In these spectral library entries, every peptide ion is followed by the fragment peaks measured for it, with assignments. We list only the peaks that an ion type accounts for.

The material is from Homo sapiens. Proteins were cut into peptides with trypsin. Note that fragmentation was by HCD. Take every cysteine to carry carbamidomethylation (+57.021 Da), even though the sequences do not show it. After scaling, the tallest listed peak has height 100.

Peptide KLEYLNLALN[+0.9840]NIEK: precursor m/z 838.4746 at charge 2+
129.103 86 y1-18
130.087 10 y1-17
147.113 20 y1
230.079 19 int. N[+0.9840]N
242.189 10 b2
258.147 31 y2-18
276.158 44 y2
353.220 19 b3-18
371.231 29 b3
389.242 23 y3
406.199 10 int. LEY
503.286 85 y4
534.299 17 b4
618.315 100 y5
647.382 31 b5
731.401 51 y6
802.437 50 y7
829.959 36 precursor-17^2
874.512 24 b7
915.522 40 y8
945.563 35 b8
1029.572 62 y9
1058.647 36 b9
1142.657 40 y10
1173.661 31 b10
1287.698 23 b11
1305.720 32 y11
1434.753 40 y12
1529.848 17 b13
1547.840 20 y13
Est. probability: 0.99